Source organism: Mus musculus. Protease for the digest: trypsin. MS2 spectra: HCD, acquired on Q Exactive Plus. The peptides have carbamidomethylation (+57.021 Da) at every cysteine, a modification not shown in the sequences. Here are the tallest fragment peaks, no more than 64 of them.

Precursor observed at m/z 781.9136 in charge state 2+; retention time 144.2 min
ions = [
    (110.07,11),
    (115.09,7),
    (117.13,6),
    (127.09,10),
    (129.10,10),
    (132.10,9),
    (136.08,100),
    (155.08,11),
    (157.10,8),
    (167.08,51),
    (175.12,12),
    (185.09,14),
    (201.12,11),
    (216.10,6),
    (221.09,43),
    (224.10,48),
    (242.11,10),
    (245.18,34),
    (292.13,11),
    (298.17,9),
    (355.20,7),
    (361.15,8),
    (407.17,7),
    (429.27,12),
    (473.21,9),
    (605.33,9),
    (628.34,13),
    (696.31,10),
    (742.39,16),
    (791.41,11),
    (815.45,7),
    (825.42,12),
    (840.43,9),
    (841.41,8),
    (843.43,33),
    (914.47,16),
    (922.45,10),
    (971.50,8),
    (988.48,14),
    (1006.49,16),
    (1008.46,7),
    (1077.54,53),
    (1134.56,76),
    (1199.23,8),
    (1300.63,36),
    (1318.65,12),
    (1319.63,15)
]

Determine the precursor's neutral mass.
1561.813 Da, where the mass equals 2 times (m/z − 1.00728).

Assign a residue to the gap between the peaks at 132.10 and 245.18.
The match is leucine or isoleucine (L/I): gap 113.08, residue mass 113.08.

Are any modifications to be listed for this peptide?
No modifications to list.

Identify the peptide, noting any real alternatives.
YGASLLHTYAGPSLL
Confidence in the match: 0.99
Runners-up: none found

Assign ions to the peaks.
110.07,immonium H
127.09,int. GP-CO
132.10,y1
136.08,immonium Y
155.08,int. GP
157.10,int. PS-CO
167.08,int. PS-H2O
185.09,int. PS
201.12,int. SL
216.10,int. GAS
221.09,b2
224.10,int. GPS-H2O
242.11,int. GPS
245.18,y2
292.13,b3
298.17,int. PSL
355.20,int. GPSL
361.15,b4-H2O
429.27,y4
473.21,int. HTYA
605.33,b6
742.39,b7
825.42,b8-H2O
843.43,b8
988.48,b9-H2O
1006.49,b9
1077.54,b10
1134.56,b11
1300.63,b13-H2O
1318.65,b13